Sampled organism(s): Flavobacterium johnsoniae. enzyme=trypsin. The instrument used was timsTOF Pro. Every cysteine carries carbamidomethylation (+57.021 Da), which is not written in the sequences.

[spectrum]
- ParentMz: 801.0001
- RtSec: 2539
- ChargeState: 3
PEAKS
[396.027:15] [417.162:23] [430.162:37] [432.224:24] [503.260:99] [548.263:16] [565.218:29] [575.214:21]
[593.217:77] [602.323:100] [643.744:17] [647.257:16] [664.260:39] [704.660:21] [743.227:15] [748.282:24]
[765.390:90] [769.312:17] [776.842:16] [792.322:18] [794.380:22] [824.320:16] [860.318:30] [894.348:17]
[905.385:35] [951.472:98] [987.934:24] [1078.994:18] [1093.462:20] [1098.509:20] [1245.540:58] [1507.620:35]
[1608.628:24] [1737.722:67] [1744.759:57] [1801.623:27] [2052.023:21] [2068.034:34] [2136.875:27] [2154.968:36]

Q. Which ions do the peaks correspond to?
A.
432.224  y3 +EQR
503.260  y4 +A
602.323  y5 +V
765.390  y6 +Y
951.472  y7 +W
1098.509  y8 +M[Oxidation]
1245.540  y9 +M[Oxidation]
1507.620  y11 +DF
1737.722  y13 +TE
430.162  b4
593.217  b5 +Y
664.260  b6 +A
894.348  b8 +TE
1744.759  y14-CH4SO
575.214  b5-H2O
748.282  b7-NH3
417.162  ATED internal

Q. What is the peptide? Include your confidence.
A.
1. AENDYATEDFM[Oxidation]M[Oxidation]WYVAEQR | 99%